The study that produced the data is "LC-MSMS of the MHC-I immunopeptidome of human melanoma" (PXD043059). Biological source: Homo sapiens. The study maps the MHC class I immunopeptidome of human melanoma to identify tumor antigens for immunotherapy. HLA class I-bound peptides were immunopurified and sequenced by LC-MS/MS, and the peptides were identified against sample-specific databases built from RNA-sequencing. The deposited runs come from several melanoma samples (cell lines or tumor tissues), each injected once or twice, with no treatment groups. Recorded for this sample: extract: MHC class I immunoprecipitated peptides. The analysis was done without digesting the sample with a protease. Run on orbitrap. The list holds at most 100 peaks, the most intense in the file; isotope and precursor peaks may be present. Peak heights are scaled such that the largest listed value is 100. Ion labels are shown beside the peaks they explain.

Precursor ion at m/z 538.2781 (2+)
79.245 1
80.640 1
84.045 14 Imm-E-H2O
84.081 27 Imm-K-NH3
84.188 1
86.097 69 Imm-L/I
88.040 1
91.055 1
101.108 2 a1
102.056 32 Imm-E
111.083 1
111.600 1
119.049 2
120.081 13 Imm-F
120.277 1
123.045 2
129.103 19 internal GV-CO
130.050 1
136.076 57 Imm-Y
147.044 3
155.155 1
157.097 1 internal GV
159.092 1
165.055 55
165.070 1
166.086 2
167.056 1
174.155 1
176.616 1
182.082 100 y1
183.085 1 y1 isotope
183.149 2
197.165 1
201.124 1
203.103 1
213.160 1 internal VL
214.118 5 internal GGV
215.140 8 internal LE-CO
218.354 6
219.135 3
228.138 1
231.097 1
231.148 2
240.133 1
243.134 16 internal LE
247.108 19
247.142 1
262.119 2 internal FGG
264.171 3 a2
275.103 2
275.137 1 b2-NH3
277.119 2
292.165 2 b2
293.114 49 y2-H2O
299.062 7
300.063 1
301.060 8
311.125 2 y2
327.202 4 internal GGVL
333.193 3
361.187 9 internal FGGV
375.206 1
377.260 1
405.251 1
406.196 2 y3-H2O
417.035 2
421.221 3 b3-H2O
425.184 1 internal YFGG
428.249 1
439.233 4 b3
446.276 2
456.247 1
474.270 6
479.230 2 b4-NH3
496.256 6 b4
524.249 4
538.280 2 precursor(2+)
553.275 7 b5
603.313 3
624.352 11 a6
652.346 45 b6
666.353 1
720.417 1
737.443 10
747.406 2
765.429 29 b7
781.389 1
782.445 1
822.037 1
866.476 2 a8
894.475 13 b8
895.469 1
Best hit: KYFGGVLEY 0.99
Calculated monoisotopic mass: 1074.5386 Da; Precursor mass error: +2.8 ppm; Cleavages seen: 7 of 8; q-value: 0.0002; Taxon: Homo sapiens; Residues the ladder does not order: K1-Y2